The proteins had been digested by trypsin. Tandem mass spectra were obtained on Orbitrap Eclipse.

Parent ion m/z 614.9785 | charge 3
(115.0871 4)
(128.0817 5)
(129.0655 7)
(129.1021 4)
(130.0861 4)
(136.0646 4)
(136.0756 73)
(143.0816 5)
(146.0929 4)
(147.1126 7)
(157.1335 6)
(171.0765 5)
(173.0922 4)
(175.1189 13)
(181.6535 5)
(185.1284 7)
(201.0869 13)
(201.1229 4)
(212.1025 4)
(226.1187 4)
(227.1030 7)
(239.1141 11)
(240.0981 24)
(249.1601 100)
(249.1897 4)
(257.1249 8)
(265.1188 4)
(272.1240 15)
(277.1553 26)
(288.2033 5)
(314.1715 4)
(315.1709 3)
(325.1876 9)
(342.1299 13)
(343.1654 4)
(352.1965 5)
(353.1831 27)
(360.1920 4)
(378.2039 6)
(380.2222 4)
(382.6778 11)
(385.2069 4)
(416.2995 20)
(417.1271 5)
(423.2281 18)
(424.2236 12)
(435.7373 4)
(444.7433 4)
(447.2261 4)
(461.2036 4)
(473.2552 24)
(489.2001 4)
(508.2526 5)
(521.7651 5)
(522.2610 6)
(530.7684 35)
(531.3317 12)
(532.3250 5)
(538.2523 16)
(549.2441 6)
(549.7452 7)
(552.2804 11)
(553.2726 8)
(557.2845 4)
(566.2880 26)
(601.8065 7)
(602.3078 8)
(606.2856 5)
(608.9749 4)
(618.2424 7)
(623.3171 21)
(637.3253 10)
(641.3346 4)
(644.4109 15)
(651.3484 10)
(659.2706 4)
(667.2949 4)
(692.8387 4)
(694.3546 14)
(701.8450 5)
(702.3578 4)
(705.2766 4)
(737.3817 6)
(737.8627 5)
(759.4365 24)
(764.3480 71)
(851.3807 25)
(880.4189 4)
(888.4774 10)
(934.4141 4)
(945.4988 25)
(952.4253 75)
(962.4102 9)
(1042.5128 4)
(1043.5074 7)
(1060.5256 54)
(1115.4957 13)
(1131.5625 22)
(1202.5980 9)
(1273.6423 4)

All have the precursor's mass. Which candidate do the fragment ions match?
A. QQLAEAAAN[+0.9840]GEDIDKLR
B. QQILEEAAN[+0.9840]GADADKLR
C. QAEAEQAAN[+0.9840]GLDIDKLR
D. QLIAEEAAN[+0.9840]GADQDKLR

Which one? A, QQLAEAAAN[+0.9840]GEDIDKLR.

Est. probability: 0.99
Annotation: 1060.5256 = y9, 530.7684 = y9^2, 353.1831 = b3-NH3, 566.2880 = y10^2, 945.4988 = y8, 473.2552 = y8^2, 759.4365 = y6, 240.0981 = b2-NH3, 1131.5625 = y10, 623.3171 = b6-H2O, 416.2995 = y3, 644.4109 = y5, 272.1240 = internal AEA, 694.3546 = b7-H2O, 175.1189 = y1, 201.0869 = internal AE, 424.2236 = b4-NH3, 531.3317 = y4, 239.1141 = b2-H2O, 552.2804 = b5-H2O, 637.3253 = y12^2, 888.4774 = y7, 1202.5980 = y11, 257.1249 = b2, 602.3078 = y11^2 iso1, 1043.5074 = y9-NH3, 601.8065 = y11^2, 185.1284 = internal LA, 522.2610 = y9-NH3^2, 157.1335 = internal LA-CO, 521.7651 = y9-H2O^2, 701.8450 = y13^2, 352.1965 = b3-H2O, 417.1271 = internal N[+0.9840]GED, 143.0816 = internal AA, 288.2033 = y2, 692.8387 = y13-H2O^2, 173.0922 = internal AE-CO, 557.2845 = y10-H2O^2, 641.3346 = b6, 1042.5128 = y9-H2O, 115.0871 = internal AA-CO, 608.9749 = precursor-H2O^3, 435.7373 = y7-H2O^2, 1273.6423 = y12, 314.1715 = internal LAE, 880.4189 = b9-H2O, 444.7433 = y7^2, 380.2222 = y6^2, 385.2069 = internal LAEA